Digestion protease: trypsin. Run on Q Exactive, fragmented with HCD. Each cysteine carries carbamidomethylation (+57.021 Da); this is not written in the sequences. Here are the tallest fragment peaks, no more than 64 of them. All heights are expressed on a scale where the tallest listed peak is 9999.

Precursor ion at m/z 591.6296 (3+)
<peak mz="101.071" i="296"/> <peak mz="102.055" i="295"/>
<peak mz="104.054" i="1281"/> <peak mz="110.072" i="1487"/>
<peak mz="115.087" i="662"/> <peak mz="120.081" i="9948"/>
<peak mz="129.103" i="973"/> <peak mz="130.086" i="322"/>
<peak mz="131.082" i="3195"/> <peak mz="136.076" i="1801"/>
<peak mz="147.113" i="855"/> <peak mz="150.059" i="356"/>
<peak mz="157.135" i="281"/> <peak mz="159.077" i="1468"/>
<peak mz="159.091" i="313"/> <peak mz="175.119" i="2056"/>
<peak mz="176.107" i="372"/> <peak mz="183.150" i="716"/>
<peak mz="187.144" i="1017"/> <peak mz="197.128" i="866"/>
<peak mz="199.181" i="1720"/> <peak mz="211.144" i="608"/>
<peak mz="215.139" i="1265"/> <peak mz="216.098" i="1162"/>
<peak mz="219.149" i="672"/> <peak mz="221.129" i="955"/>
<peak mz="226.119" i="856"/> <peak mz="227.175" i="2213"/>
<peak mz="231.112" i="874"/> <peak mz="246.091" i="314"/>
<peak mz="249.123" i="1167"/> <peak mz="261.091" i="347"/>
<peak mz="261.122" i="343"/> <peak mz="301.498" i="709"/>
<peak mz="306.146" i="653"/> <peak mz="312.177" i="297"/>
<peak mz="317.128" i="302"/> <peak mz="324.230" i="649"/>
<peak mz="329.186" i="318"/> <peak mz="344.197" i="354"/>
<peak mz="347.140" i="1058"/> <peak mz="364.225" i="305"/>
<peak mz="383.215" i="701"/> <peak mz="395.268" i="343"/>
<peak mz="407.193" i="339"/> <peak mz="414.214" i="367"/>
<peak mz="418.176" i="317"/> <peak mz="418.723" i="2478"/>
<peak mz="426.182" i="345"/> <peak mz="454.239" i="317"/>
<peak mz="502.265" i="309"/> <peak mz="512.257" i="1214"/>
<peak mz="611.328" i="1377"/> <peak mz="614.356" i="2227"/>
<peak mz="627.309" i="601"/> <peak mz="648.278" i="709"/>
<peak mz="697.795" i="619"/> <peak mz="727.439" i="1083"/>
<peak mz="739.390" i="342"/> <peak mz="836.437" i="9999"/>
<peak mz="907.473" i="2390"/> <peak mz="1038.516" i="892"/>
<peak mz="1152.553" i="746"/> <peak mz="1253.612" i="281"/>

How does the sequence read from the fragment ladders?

The uncharged mass of the precursor at m/z 591.6296 (3+) is 1771.867 Da.

y ladder as read from the C-terminus, with water plus a proton (19.018) as the base:
y1 175.119: +156.101 = R
y2 312.177: +137.058 = H
y3 383.215: +71.038 = A
y4 512.257: +129.042 = E
y5 611.328: +99.071 = V
y6 739.390: +128.062 = Q
y7 836.437: +97.047 = P
y8 907.473: +71.036 = A
y9 1038.516: +131.043 = M
y10 1152.553: +114.037 = N
y11 1253.612: +101.059 = T
What is left from the last y ion to MH+: 519.26 = unidentified residues

The b series is read from the N-terminus and starts from a proton (1.007):
b2 159.077: +158.070 = maybe A + S, or G + T; order not shown
b3 306.146: +147.069 = F
b4 407.193: +101.047 = T

Across the two ladders, b 407.193 to the complement of y 1253.612: 113.08 = L/I

The steps fix <158.070>FTLTNMAPQVEAHR, where a mass stands for residues that they leave open. L stands for leucine or isoleucine, which have the same mass.

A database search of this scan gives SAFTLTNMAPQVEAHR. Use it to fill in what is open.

- SA: calculated 158.069, observed 158.070
Whole peptide: calculated 1771.868 Da, measured 1771.867.

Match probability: 99%
Peak labels:
101.071,immonium Q
102.055,immonium E
104.054,immonium M
110.072,immonium H
120.081,immonium F
131.082,a2
159.077,b2
175.119,y1
187.144,TL-CO internal
197.128,TL-H2O internal
215.139,TL internal
216.098,TN internal
221.129,FT-CO internal
226.119,PQ internal
231.112,FT-H2O internal
246.091,NM internal
249.123,FT internal
306.146,b3
312.177,y2
317.128,NMA internal
347.140,TNM internal
383.215,y3
407.193,b4
418.176,TNMA internal
418.723,y7²⁺
454.239,y8²⁺
502.265,b5-H2O
512.257,y4
611.328,y5
627.309,y11²⁺
739.390,y6
836.437,y7
907.473,y8
1038.516,y9
1152.553,y10
1253.612,y11